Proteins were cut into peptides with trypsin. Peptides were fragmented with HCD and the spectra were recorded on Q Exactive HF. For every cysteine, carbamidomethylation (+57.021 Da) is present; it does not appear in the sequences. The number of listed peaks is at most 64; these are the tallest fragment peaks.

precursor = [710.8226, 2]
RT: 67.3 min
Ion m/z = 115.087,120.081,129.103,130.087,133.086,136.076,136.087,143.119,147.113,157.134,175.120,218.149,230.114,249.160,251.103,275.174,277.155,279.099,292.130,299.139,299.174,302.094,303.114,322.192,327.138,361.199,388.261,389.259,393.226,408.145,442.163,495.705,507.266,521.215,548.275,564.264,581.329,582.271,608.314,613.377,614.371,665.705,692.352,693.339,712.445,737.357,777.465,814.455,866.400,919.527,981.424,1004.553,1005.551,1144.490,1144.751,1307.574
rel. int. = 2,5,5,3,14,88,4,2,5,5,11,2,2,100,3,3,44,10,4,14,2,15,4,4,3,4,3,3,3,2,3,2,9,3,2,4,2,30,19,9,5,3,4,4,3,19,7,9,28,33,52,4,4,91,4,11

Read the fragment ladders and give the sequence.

The uncharged mass of the precursor at m/z 710.8226 (2+) is 1419.631 Da.

Starting from water plus a proton (19.018), the y series reads from the C-terminus:
y1 175.120: +156.102 = R
y2 322.192: +147.072 = F
y3 393.226: +71.034 = A
y4 507.266: +114.040 = N
y5 608.314: +101.048 = T
y6 737.357: +129.043 = E
y7 866.400: +129.043 = E
y8 981.424: +115.024 = D
y9 1144.490: +163.066 = Y
What remains between the final y ion and the whole peptide (MH+)? 276.15 = perhaps L/I + Y (order unknown)

What the steps support is [276.15]YDEETNAFR; they leave the rest open.

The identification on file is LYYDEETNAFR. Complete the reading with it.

276.15 = LY (calculated 276.147)
The peptide's calculated mass is 1419.631 Da.

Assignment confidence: 99%
Fragment annotation: 120.08: immonium F, 136.08: immonium Y, 175.12: y_1, 249.16: a_2, 251.10: int(YD-CO), 277.16: b_2, 279.10: int(YD), 322.19: y_2, 393.23: y_3, 442.16: int(YYD), 507.27: y_4, 608.31: y_5, 737.36: y_6, 866.40: y_7, 981.42: y_8, 1144.49: y_9, 1307.57: y_10